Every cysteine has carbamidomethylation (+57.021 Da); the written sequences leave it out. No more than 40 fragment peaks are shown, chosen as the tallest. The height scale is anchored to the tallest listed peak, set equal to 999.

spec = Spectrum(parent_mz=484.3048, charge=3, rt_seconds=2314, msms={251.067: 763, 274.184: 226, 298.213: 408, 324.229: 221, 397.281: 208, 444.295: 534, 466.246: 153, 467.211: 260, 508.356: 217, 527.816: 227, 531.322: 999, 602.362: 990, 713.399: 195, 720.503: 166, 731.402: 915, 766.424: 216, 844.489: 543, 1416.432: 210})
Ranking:
* LLAVPILEASGLVR (very high, 99%)
Mods: none; Formula: C67H119N17O18; Mass error: +0.5 ppm; Bonds covered: 8 of 13; Peptide ends: one end was not made by the enzyme
Annotated peaks: [(531.322, "y5"), (602.362, "y6"), (731.402, "y7"), (844.489, "y8"), (444.295, "y4"), (298.213, "b3"), (527.816, "y10++"), (274.184, "y2"), (324.229, "internal-PIL"), (397.281, "b4"), (713.399, "y7-H2O"), (720.503, "b7")]

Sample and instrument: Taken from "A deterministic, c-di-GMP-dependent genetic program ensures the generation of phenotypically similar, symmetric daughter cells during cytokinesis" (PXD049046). In terms of species, the sample is from Myxococcus xanthus. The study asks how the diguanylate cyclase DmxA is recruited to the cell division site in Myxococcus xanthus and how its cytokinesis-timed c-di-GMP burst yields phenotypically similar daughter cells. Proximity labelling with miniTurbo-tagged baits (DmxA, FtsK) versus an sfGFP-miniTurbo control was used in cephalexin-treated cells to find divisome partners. Sample details: material: cells; treatment: biotin 100 µM and cephalexin 35 µg/ml; time: 4 h; medium: 1% CTT liquid medium; extract: streptavidin enrichment of biotinylated proteins, on-bead tryptic digest. Digestion protease: trypsin. Note that the data were acquired on Orbitrap Exploris 480 with HCD fragmentation.